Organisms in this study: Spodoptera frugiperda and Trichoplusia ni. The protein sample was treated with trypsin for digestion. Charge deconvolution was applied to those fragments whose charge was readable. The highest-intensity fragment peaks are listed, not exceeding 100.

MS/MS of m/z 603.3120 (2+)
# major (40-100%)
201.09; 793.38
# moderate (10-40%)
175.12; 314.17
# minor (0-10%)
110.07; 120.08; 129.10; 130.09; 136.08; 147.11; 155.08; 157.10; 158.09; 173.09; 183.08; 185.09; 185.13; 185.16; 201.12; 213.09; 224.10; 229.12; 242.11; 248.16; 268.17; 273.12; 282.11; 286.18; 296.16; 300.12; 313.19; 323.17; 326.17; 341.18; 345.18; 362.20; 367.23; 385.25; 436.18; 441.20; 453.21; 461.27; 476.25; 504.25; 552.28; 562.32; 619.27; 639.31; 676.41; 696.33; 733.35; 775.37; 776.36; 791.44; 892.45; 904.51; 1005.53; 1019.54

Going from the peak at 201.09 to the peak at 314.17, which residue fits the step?
gap=113.08; residue=leucine or isoleucine (L/I); residue mass=113.08

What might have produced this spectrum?
EALVPGSVYDR
Conf.: 0.99

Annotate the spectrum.
136.08 = immonium Y, 155.08 = int PG, 158.09 = y1-NH3, 173.09 = a2, 175.12 = y1, 183.08 = b2-H2O, 185.13 = int AL, 201.09 = b2, 224.10 = int PGS-H2O, 242.11 = int PGS, 273.12 = y2-NH3, 286.18 = a3, 296.16 = b3-H2O, 314.17 = b3, 341.18 = int VPGS, 367.23 = int LVPG, 436.18 = y3-NH3, 453.21 = y3, 504.25 = int PGSVY, 552.28 = y4, 619.27 = int PGSVYD, 639.31 = y5, 696.33 = y6, 775.37 = y7-H2O, 776.36 = y7-NH3, 793.38 = y7, 892.45 = y8, 1005.53 = y9

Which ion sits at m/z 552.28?
The signal at m/z 552.28 is annotated y4: the last 4 residues (VYDR), charge 1+.

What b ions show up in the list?
b2 and b3.

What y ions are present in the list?
y1, y3, y4, y5, y6, y7, y8 and y9.

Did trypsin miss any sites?
The peptide contains none.